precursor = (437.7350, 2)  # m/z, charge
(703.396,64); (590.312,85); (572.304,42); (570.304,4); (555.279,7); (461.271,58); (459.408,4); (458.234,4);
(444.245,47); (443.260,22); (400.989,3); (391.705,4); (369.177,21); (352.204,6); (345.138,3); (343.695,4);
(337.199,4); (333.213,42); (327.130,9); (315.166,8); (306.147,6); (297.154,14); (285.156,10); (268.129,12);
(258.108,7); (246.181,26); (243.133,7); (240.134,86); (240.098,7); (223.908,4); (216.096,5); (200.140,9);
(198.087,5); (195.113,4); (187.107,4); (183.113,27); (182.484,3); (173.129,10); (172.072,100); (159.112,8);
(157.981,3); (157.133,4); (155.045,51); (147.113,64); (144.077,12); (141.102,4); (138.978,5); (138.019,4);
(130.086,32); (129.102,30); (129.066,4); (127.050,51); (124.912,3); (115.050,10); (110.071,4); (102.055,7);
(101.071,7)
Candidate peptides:
1. GNLEQSVK (0.99)
PTMs: none; Molecular formula: C36H63N11O14; Calculated monoisotopic mass: 873.4556 Da; Share of listed intensity explained: 72%; Bonds covered: 6 of 7; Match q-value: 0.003; Neutral mass: 873.455 Da; Stretches of unproven order: G1-N2
What each peak is:
| m/z | ion |
|---|---|
| 172.072 | b2 |
| 590.312 | y5 |
| 147.113 | y1 |
| 703.396 | y6 |
| 461.271 | y4 |
| 155.045 | b2-NH3 |
| 444.245 | y4-NH3 |
| 333.213 | y3 |
| 572.304 | y5-H2O |
| 130.086 | y1-NH3 |
| 129.102 | y1-H2O |
| 246.181 | y2 |
| 443.260 | y4-H2O |
| 297.154 | internal QSV-H2O |
| 268.129 | b3-NH3 |
| 144.077 | a2 |
| 285.156 | b3 |
| 327.130 | internal EQS-H2O |
| 315.166 | internal QSV |
| 159.112 | internal SV-CO |
| 101.071 | immonium Q |
| 243.133 | internal LE |
| 240.098 | internal EQ-H2O |
| 102.055 | immonium E |
| 258.108 | internal EQ |
| 352.204 | y6^2 |
| 187.107 | internal SV |
| 345.138 | internal EQS |

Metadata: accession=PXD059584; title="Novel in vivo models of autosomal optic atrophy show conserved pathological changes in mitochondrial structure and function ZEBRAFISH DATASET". Species sampled: Danio rerio. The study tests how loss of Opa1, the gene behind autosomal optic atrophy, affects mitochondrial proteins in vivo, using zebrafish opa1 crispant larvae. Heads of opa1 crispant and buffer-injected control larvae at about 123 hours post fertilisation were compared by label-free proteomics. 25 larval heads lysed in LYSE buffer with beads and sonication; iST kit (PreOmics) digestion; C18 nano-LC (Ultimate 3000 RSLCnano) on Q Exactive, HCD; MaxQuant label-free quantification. Sample details: material: larval heads. The protease used was trypsin. MS instrument: Q Exactive. Where isotope peaks gave a fragment's charge, it was converted to its singly charged m/z.